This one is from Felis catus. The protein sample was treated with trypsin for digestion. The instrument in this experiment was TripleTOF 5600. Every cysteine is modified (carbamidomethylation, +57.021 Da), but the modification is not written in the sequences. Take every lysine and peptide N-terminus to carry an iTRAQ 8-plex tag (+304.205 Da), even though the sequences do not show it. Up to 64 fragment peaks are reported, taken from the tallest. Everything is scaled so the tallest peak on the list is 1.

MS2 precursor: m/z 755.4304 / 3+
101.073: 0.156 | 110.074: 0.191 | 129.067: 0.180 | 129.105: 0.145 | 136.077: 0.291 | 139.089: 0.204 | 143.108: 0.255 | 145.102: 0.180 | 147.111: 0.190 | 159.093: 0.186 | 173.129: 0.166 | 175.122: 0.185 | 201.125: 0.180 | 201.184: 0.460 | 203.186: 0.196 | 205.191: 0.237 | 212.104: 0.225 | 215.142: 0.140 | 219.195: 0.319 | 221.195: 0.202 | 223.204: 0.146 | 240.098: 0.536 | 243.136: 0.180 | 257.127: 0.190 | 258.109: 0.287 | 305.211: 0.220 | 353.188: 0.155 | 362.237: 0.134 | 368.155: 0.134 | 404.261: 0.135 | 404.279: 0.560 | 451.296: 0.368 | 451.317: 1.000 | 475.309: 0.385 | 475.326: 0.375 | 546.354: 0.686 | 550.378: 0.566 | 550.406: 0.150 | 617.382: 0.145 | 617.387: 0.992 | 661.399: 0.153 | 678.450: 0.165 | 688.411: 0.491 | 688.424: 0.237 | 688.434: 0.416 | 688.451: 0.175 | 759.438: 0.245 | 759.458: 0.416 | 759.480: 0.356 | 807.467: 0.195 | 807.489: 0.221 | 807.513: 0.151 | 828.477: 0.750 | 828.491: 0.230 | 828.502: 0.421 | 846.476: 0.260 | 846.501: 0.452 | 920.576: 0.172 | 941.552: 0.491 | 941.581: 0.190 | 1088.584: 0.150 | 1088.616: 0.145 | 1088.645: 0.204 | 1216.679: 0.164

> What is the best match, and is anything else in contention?
  VAAAAASLEQQLEQVK, 90%

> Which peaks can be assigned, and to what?
451.317 -> y_1 | 617.387 -> b_4 | 546.354 -> b_3 | 550.378 -> y_2 | 404.279 -> b_1 | 846.501 -> b_7 | 688.434 -> b_5 | 759.458 -> b_6 | 475.326 -> b_2 | 828.491 -> b_7-H2O | 807.489 -> y_4 | 305.211 -> whole tag | 941.581 -> b_8-H2O | 920.576 -> y_5 | 678.450 -> y_3 | 1216.679 -> b_10 | 1088.616 -> b_9

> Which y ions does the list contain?
y1, y2, y3, y4 and y5.

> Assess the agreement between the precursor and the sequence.
Error in ppm: -13.4 (calculated m/z 755.4405).

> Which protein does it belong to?
Golgin A3 (GOLGA3, A0ABI8A1K1), residues 588 to 603.